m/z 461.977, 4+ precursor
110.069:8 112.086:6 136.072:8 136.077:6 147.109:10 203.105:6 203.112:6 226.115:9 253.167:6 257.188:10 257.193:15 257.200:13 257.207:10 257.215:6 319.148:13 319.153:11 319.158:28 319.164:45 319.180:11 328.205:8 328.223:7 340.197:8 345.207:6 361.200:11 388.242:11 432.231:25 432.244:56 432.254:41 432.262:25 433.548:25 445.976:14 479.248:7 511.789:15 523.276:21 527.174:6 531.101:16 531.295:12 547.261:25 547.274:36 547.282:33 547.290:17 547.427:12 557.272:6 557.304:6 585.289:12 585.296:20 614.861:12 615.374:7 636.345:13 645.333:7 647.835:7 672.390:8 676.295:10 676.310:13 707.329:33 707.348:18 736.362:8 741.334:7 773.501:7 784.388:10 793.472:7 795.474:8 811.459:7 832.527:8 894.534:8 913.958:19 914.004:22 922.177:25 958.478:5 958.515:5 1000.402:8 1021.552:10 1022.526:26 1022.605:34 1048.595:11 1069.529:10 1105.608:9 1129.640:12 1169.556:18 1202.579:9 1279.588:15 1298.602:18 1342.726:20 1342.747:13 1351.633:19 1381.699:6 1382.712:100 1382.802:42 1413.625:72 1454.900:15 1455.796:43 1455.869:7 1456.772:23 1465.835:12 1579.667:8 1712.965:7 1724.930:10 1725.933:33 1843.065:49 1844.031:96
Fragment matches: 319.164 = y3, 432.244 = y4, 547.274 = y5, 676.310 = y6, 340.197 = b3, 345.207 = b6++, 1022.526 = b9, 1169.556 = b10, 585.289 = b10++, 1298.602 = b11, 433.548 = b11+++, 1413.625 = b12, 707.329 = b12++, 672.390 = b6-NH3, 445.976 = precursor-CH4SO++++, 110.069 = imm. H
First choice: NPKIVHAFDM(ox)EDLGDK (0.90)
PTMs: oxidation on M10
Theoretical neutral mass: 1843.8774 Da
Bond coverage: 7 of 15
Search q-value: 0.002
Source protein: CDGSH iron-sulfur domain-containing protein 1 (CISD1, Q9NZ45)
Species: Homo sapiens
Stretches of unproven order: N1-K3, I4-H6, A7-D9, G14-K16

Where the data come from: Biological source: Homo sapiens. The sample: run type: fraction series; strain: IHW09004; material: HLA-homozygous B lymphoblastoid cells; medium: RPMI with 15% fetal bovine serum and sodium pyruvate; extract: HLA-DQ-bound peptides (SPVL3 antibody affinity eluate); fraction: RP-HPLC fraction 21. Protease: none. Data were collected on TripleTOF 5600.